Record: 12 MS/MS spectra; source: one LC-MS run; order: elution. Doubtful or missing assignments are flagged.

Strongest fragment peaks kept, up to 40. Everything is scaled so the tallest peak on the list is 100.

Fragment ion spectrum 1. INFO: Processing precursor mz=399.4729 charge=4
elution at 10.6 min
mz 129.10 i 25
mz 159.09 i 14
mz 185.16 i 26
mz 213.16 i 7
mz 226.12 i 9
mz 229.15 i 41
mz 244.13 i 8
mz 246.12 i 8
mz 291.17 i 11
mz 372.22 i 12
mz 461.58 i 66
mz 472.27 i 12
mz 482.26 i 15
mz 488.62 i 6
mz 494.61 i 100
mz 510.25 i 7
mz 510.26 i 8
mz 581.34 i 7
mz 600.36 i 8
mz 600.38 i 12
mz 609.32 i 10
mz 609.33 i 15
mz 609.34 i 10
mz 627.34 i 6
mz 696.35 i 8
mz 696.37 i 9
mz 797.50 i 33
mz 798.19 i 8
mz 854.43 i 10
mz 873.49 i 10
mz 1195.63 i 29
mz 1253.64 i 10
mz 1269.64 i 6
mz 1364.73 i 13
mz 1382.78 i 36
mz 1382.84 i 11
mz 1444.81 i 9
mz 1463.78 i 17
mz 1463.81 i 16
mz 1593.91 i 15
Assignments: 159.09 immonium W | 185.16 a2 | 213.16 b2 | 229.15 y2 | 244.13 int. KD | 372.22 int. KDK | 461.58 y11³⁺ | 472.27 y4 | 494.61 y12³⁺ | 510.25 int. LRCH | 600.36 y5 | 873.49 y7 | 1269.64 y10 | 1364.73 y11-H2O | 1463.81 b12
Interpretation: IVLRCHSWKDKPL
Confidence in the match: 95%
Alternatives: none close

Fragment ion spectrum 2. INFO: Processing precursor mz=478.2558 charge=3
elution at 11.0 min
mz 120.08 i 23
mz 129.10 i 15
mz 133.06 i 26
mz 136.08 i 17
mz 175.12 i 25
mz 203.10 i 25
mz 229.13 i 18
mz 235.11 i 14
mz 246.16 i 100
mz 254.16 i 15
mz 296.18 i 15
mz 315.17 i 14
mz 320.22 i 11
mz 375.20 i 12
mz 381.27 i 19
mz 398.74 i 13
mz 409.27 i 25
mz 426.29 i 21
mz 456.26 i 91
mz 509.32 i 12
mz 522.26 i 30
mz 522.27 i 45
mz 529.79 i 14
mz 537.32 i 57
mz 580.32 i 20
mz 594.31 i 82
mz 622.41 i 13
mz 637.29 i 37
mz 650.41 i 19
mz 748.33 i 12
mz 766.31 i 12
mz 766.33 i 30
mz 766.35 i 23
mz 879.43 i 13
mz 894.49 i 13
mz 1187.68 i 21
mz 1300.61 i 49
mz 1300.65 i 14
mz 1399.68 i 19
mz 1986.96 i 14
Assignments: 120.08 immonium F | 175.12 y1 | 229.13 y2-NH3 | 246.16 y2 | 296.18 b2-NH3 | 375.20 y3 | 398.74 b6²⁺ | 409.27 b3-NH3 | 426.29 b3 | 456.26 b7²⁺ | 522.27 y4 | 529.79 b8²⁺ | 537.32 b4-NH3 | 594.31 b9²⁺ | 637.29 y5 | 650.41 b5-NH3 | 748.33 y6-H2O | 766.33 y6 | 879.43 y7 | 894.49 b7-NH3
Interpretation: RRLQIEDFEAR
Confidence in the match: 99%
Alternatives: none close

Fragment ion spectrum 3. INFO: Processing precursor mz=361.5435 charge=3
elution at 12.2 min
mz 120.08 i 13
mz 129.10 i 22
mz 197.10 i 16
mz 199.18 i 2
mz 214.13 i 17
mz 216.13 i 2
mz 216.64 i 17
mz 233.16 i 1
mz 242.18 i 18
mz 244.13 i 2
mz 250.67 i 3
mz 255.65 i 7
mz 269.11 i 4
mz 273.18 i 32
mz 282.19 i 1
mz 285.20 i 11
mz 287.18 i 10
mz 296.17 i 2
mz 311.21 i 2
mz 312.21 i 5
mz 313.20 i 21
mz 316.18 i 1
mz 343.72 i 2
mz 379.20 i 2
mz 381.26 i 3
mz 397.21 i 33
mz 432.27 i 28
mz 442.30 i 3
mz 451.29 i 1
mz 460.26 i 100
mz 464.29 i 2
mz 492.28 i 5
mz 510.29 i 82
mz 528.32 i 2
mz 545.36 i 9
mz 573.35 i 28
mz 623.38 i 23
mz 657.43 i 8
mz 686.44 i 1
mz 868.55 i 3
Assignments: 120.08 immonium F | 197.10 b2-NH3 | 214.13 b2 | 216.13 int. KS | 242.18 int. IK | 255.65 y4²⁺ | 269.11 y2 | 285.20 a3 | 287.18 b5²⁺ | 296.17 b3-NH3 | 313.20 b3 | 343.72 b6²⁺ | 379.20 y3-H2O | 397.21 y3 | 432.27 a4 | 442.30 int. IIKS | 451.29 b8²⁺ | 460.26 b4 | 492.28 y4-H2O | 510.29 y4 | 545.36 a5 | 573.35 b5 | 623.38 y5 | 686.44 b6
Interpretation: GRVFIIKSY
Confidence in the match: 98%
Alternatives: none close

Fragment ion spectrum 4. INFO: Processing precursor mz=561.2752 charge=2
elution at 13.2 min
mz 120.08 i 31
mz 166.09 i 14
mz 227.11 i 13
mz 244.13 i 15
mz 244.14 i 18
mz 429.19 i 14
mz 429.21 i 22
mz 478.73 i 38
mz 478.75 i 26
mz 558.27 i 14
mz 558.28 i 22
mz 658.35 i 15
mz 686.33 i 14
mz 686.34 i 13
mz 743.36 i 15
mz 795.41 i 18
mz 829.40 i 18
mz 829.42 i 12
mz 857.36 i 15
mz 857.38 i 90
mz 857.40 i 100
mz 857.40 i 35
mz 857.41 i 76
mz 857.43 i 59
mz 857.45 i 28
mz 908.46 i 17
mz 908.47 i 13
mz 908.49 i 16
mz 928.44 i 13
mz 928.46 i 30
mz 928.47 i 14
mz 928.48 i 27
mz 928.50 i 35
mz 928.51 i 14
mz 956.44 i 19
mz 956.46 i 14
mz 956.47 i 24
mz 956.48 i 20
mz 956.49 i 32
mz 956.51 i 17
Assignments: 120.08 immonium F | 166.09 y1 | 227.11 b2-NH3 | 244.14 b2 | 429.21 b7²⁺ | 478.73 b8²⁺ | 558.28 b4 | 686.34 b5 | 743.36 b6 | 829.40 a7 | 857.40 b7 | 928.48 a8 | 956.47 b8
Interpretation: SRWQQGNVF
Confidence in the match: 95%
Alternatives: none close

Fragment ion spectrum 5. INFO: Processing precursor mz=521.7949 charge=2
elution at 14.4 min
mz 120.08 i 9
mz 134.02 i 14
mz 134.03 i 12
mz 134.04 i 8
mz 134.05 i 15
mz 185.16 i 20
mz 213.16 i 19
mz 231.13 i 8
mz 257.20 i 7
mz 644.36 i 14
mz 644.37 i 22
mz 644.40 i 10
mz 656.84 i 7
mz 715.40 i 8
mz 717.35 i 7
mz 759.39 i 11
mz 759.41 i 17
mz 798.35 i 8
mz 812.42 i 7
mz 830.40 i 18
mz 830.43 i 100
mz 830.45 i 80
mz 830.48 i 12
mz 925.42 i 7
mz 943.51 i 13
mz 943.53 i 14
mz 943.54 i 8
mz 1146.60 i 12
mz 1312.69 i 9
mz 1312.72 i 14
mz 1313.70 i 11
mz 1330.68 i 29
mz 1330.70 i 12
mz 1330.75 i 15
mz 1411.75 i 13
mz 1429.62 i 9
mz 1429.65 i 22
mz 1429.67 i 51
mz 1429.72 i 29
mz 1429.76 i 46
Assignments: 213.16 b2 | 644.37 y5 | 759.39 y6 | 812.42 y7-H2O | 830.43 y7 | 943.53 y8
Interpretation: VLADQEVRL
Confidence in the match: 90%
Alternatives: none close

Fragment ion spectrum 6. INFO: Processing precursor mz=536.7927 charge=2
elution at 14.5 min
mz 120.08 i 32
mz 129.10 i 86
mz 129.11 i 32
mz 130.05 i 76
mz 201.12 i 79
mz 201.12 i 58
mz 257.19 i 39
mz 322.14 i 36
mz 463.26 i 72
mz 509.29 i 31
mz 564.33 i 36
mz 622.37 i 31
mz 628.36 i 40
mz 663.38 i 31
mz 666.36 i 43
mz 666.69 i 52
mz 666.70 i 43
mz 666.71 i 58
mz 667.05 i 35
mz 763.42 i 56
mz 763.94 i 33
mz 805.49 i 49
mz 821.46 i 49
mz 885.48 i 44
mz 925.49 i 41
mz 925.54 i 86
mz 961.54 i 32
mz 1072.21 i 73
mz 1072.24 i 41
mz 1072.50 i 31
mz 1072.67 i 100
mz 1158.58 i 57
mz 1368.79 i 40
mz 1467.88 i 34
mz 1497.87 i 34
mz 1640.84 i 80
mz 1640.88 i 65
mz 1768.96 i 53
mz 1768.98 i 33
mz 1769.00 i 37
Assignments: 120.08 immonium F | 129.11 immonium R | 322.14 b3-NH3 | 509.29 b5 | 622.37 b6 | 663.38 y5 | 961.54 y8
Interpretation: (pyro)-QRAAVIERF
Confidence in the match: 60%
Alternatives: anything else, 40%

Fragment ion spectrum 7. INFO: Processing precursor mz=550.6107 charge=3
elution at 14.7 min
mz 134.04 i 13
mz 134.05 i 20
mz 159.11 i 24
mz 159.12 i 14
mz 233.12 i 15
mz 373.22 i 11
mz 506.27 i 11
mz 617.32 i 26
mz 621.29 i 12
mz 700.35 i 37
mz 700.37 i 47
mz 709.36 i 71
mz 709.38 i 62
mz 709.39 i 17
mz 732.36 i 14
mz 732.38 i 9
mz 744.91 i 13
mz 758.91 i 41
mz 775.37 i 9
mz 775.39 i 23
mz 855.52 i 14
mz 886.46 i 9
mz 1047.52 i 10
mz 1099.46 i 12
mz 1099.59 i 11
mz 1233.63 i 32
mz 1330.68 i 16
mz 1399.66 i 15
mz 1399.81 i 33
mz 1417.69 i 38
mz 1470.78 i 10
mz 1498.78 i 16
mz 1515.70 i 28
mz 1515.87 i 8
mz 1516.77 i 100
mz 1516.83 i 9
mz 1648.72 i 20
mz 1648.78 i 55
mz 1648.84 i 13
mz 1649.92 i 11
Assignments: 134.05 y1 | 159.11 a2 | 233.12 y2 | 506.27 y9-H2O²⁺ | 617.32 y6 | 621.29 b5 | 700.35 b12-H2O²⁺ | 709.36 b12²⁺ | 732.36 y12²⁺ | 758.91 b13²⁺ | 886.46 b7 | 1233.63 b10 | 1330.68 b11 | 1498.78 b13-H2O | 1516.77 b13
Interpretation: SVDYRHKFSLPSVD
Confidence in the match: 99%
Alternatives: none close

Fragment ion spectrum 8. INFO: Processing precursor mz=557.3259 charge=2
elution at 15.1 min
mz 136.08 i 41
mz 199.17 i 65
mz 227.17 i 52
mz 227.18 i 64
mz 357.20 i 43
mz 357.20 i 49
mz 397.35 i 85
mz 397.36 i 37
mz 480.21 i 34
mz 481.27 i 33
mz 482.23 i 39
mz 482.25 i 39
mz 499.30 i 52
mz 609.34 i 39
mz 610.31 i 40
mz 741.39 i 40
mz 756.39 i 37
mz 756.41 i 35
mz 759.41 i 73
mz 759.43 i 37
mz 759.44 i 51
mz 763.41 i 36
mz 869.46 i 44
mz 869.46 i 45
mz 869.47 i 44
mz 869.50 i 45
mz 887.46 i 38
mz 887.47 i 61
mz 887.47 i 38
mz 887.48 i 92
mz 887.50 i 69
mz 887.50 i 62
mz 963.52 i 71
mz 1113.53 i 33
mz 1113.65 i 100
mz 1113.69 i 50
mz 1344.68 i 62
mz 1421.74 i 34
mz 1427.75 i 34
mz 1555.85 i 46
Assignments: 227.18 b2 | 759.43 y6 | 869.47 b7 | 887.48 y7 | 1113.65 p
Interpretation: LLQKEQEIL
Confidence in the match: 50%
Alternatives: ILQEKLQEI, 5%; anything else, 45%

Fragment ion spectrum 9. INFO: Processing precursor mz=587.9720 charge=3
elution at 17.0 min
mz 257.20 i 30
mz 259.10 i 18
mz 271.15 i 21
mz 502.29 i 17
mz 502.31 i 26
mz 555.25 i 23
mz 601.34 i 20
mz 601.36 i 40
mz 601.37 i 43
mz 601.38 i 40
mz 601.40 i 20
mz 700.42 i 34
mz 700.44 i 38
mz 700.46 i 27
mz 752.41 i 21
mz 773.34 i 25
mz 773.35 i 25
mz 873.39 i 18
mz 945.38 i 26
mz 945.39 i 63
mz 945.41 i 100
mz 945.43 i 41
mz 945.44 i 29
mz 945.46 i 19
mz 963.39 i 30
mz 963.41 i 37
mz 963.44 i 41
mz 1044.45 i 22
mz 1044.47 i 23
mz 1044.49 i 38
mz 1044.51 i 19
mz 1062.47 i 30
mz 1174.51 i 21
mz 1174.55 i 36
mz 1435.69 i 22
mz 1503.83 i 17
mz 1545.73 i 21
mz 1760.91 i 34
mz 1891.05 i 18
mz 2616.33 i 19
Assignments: 502.29 y4 | 555.25 b5-H2O | 601.37 y5 | 700.44 y6 | 752.41 y14²⁺ | 773.35 b7-H2O | 945.41 b9-H2O | 963.41 b9 | 1044.47 b10-H2O | 1062.47 b10 | 1503.83 y14
Interpretation: EEGTRAFGDVVVKINQ
Confidence in the match: 90%
Alternatives: none close

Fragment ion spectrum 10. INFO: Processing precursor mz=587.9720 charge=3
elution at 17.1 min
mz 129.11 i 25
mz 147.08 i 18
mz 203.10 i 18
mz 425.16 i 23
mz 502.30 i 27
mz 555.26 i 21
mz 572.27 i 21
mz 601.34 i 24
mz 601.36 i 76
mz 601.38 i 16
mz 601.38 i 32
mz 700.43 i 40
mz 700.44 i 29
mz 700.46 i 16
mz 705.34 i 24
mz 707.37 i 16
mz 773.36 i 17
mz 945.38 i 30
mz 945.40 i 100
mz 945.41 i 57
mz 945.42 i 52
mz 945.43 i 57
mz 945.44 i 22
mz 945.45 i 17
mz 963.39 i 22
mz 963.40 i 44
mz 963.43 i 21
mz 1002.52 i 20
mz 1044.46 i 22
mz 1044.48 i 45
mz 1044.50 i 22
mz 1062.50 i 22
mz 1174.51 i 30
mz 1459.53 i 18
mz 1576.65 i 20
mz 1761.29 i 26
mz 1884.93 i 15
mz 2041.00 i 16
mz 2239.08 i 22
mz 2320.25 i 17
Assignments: 147.08 y1 | 502.30 y4 | 555.26 b5-H2O | 572.27 b11-H2O²⁺ | 601.36 y5 | 700.44 y6 | 773.36 b7-H2O | 945.41 b9-H2O | 963.43 b9 | 1044.48 b10-H2O | 1062.50 b10
Interpretation: EEGTRAFGDVVVKINQ
Confidence in the match: 90%
Alternatives: none close

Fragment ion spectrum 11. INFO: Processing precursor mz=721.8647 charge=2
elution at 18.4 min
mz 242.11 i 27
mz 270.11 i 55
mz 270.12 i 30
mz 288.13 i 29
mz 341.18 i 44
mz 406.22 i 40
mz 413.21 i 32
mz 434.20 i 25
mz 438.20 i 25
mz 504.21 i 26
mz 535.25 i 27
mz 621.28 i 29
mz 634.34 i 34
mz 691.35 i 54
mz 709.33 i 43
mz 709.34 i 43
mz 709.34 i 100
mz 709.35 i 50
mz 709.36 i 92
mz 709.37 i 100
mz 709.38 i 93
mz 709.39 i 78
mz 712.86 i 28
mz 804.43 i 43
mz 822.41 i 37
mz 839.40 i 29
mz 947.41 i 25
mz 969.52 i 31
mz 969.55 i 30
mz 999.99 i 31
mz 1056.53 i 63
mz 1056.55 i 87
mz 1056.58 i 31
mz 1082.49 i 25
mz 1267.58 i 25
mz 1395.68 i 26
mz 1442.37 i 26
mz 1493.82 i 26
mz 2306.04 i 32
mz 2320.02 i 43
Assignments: 270.11 b3-H2O | 413.21 y4 | 621.28 b6 | 691.35 y7-H2O | 709.36 y7 | 712.86 p-H2O²⁺ | 804.43 y8-H2O | 969.52 y9 | 1056.55 y10
Interpretation: EGTVSFLPAQHTVG
Confidence in the match: 90%
Alternatives: none close

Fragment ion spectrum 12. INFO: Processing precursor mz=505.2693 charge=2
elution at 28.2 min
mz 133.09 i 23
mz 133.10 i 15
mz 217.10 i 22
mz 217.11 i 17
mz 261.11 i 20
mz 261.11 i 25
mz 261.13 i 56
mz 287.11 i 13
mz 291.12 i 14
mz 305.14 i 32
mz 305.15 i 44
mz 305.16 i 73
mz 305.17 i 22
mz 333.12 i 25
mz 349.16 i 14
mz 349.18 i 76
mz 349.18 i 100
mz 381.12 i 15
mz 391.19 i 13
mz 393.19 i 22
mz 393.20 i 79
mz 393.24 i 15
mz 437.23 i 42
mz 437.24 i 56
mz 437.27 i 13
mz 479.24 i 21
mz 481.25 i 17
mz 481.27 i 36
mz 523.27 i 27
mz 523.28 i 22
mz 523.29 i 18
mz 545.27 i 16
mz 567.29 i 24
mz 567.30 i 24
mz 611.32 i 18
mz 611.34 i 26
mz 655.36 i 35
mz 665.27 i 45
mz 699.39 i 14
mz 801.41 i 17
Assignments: nothing assigned
Interpretation: unidentified

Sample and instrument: The sample was sourced from Homo sapiens. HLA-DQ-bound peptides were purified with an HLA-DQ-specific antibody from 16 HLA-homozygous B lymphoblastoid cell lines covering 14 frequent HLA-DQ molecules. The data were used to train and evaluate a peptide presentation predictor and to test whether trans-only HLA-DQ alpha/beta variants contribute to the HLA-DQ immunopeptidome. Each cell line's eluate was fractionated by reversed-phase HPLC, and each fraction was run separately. Recorded for this sample: run type: fraction series; strain: IHW09004; material: HLA-homozygous B lymphoblastoid cells; medium: RPMI with 15% fetal bovine serum and sodium pyruvate; extract: HLA-DQ-bound peptides (SPVL3 antibody affinity eluate); fraction: RP-HPLC fraction 20. Keep in mind that nobody digested this sample with a protease before measuring it. Run on TripleTOF 5600.